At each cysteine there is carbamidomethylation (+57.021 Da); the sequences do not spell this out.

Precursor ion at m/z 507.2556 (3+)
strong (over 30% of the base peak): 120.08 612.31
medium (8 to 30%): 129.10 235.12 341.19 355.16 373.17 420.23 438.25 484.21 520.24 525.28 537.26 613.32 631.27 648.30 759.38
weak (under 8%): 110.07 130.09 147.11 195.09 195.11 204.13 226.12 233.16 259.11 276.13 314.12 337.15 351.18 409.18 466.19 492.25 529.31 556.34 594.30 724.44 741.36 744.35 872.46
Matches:
1. [Formyl]-SKEFQLFSSPHGK, 85%
Molecular formula: C69H102N18O21
Calculated monoisotopic mass: 1518.7467 Da
Matched intensity: 81%
Backbone bonds with an ion: 10 of 12
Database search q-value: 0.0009
Source protein: Serotransferrin (TF, P02787)
Position in protein: 298-310
Measured neutral mass: 1518.745 Da
Order not shown by the fragments: S1-E3
Assignments:
110.07  imm H
120.08  imm F
129.10  y1-H2O
130.09  y1-NH3
147.11  y1
195.09  int. HG
204.13  y2
226.12  b2-H2O
235.12  int. PH
276.13  int. FQ
341.19  y3
355.16  b3-H2O
373.17  b3
409.18  int. SSPH
420.23  y4-H2O
438.25  y4
492.25  y9-NH3++
520.24  b4
525.28  y5
594.30  y6-H2O
612.31  y6
631.27  b5-NH3
648.30  b5
741.36  y7-H2O
744.35  b6-NH3
759.38  y7
872.46  y8

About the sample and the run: Taxonomy: Homo sapiens. Recorded for this sample: material: urine; time: within 72 hours of birth; extract: MStern Blotting tryptic digest. Proteins were cut into peptides with trypsin. Spectra were recorded on Q Exactive using HCD fragmentation.